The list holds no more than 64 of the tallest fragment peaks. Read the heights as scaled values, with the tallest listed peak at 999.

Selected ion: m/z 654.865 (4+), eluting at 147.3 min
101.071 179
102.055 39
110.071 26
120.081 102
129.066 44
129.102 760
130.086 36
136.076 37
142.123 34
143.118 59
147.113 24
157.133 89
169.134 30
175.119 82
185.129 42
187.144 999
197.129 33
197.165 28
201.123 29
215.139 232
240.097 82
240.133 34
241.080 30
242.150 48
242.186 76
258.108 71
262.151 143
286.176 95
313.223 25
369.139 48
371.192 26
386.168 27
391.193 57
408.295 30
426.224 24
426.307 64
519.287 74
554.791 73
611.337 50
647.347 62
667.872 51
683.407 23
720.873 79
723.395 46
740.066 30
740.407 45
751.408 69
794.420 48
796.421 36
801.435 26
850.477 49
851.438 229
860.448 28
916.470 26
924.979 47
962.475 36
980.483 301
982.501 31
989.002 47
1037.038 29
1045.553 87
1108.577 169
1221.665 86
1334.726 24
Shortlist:
1. TLALKLQEQEQLLKEGFQKESR, 99%
Formula: C115H194N32O37; Monoisotopic mass: 2615.4283 Da; Protein match: Guanylate-binding protein 1 (GBP1, P32455); Location: 549-570; Protein's organism: Homo sapiens; Neutral mass: 2615.431 Da; Residues whose order the peaks leave open: T1-L2, E10-Q11
Assignments: 101.071 is Imm-Q; 102.055 is Imm-E; 120.081 is Imm-F; 157.133 is LA-CO internal; 175.119 is y1; 185.129 is LA internal; 187.144 is a2; 197.129 is b2-H2O; 215.139 is b2; 240.097 is QE-H2O internal; 242.150 is LQ internal; 242.186 is LK internal; 258.108 is QE internal; 262.151 is y2; 286.176 is b3; 313.223 is ALK internal; 371.192 is LQE internal; 386.168 is QEQ internal; 391.193 is y3; 426.224 is y7++; 426.307 is LALK internal; 519.287 is y4; 554.791 is y9++; 611.337 is y10++; 647.347 is y5; 667.872 is y11++; 723.395 is y12-NH3++; 740.066 is y18+++; 740.407 is y18+++ 13C; 794.420 is y6; 796.421 is y13++; 801.435 is y20+++; 851.438 is y7; 860.448 is y14++; 916.470 is y15-NH3++; 924.979 is y15++; 962.475 is y8-H2O; 980.483 is y8; 989.002 is y16++; 1037.038 is y17-NH3++; 1045.553 is y17++; 1108.577 is y9; 1221.665 is y10; 1334.726 is y11

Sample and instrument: The sample was taken from Homo sapiens. Sample details: material: peripheral blood mononuclear cells; treatment: inflammatory stimulation; extract: cytoplasmic protein fraction; method: Q Exactive, shotgun LC-MS/MS. enzyme=trypsin. Ions fragmented via HCD.